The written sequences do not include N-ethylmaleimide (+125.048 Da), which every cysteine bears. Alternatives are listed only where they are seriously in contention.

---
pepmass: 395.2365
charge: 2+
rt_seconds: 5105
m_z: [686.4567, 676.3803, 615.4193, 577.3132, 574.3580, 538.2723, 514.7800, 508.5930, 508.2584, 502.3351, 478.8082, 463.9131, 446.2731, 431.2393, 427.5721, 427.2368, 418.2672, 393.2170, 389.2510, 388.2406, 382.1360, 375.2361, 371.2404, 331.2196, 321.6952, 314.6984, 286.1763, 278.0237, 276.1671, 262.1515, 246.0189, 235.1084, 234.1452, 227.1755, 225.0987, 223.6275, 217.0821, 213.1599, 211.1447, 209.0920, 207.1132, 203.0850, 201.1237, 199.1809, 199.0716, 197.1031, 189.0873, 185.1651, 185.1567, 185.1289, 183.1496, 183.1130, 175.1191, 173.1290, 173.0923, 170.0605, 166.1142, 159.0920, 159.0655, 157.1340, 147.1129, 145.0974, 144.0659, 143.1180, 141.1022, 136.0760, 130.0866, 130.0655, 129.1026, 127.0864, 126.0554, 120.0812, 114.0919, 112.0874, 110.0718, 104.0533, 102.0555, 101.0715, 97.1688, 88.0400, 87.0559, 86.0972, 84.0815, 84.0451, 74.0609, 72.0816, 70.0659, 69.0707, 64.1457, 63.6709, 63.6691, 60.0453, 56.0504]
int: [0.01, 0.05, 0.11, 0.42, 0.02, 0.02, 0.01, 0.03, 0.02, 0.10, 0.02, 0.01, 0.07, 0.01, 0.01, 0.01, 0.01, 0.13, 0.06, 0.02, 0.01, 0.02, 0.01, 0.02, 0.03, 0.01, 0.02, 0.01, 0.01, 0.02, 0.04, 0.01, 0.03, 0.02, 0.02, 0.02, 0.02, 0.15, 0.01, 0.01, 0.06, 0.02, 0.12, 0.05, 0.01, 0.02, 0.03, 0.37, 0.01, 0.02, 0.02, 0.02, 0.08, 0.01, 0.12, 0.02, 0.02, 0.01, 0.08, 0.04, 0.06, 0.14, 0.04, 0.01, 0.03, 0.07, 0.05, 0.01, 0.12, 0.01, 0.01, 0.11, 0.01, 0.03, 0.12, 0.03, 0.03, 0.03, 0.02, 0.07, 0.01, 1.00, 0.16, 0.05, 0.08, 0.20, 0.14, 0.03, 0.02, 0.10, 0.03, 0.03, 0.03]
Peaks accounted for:
ion	m/z
y1 +R	175.1191
y2 +S	262.1515
y3 +L	375.2361
y4 +A	446.2731
y5 +M	577.3132
y6 +V	676.3803
b2 +IV	213.1599
a2	185.1651
internal AL-CO	157.1340
internal LS-CO	173.1290
internal LS-H2O	183.1130
internal AL	185.1289
internal LS	201.1237
internal MA	203.0850
Imm-S	60.0453
Imm-V	72.0816
Imm-L/I	86.0972
Imm-M	104.0533
Imm-R-NH3	112.0874
Suggested sequence: IVMALSR [firm]
Modifications: none | Elemental formula: C34H64N10O9S | Theoretical neutral mass: 788.4578 Da | Precursor error: +0.8 ppm | Intensity explained: 48% | Bonds covered: 6 of 6 | Species: Drosophila melanogaster | Neutral mass: 788.458 Da

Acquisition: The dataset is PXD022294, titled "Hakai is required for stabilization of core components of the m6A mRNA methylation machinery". Sample source (organism): Drosophila melanogaster. The sample: strain: S2R+; material: cells; genotype: control knockdown (lacZ dsRNA). The protein sample was treated with trypsin for digestion. The instrument in this experiment was Q Exactive Plus; ions were fragmented by HCD.